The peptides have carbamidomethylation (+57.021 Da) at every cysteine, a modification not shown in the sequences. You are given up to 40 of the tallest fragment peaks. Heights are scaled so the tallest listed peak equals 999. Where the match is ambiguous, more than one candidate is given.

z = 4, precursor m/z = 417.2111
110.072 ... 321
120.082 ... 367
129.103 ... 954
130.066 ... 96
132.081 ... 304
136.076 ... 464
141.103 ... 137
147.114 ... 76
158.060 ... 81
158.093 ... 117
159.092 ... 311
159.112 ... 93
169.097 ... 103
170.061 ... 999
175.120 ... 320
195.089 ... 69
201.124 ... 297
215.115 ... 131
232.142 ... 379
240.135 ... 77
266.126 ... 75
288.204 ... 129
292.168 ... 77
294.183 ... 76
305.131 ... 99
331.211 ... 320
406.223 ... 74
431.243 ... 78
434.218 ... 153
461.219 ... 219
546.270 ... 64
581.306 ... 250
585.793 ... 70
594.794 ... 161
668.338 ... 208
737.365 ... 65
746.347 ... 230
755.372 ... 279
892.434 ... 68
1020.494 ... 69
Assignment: WYKPAAGHSSYSVGR, 99%
Mods: none
Calculated monoisotopic mass: 1664.8059 Da
Precursor mass error: +5.6 ppm
Backbone bonds with an ion: 10 of 14
Protein: Neuropeptide B (NPB, Q8NG41)
Organism: Homo sapiens
Residues the ladder does not order: W1-K3, A6-G7, Y11-S12
Identified fragments: {"y1": 175.120, "y2": 232.142, "y3": 331.211, "y5": 581.306, "y6": 668.338, "y7": 755.372, "y8": 892.434, "y10": 1020.494, "y11++": 546.270, "y12++": 594.794, "y1-NH3": 158.093, "y2-NH3": 215.115, "y7-H2O": 737.365, "y12-H2O++": 585.793, "b3-NH3": 461.219, "int(PA-CO)": 141.103, "int(PA)": 169.097, "int(GH)": 195.089, "int(PAA)": 240.135, "int(AGH)": 266.126, "int(YK)": 292.168, "int(PAAGH)": 434.218, "Imm-H": 110.072, "Imm-Y": 136.076, "Imm-W": 159.092}

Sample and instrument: Sample from Homo sapiens. The data were collected using HCD fragmentation.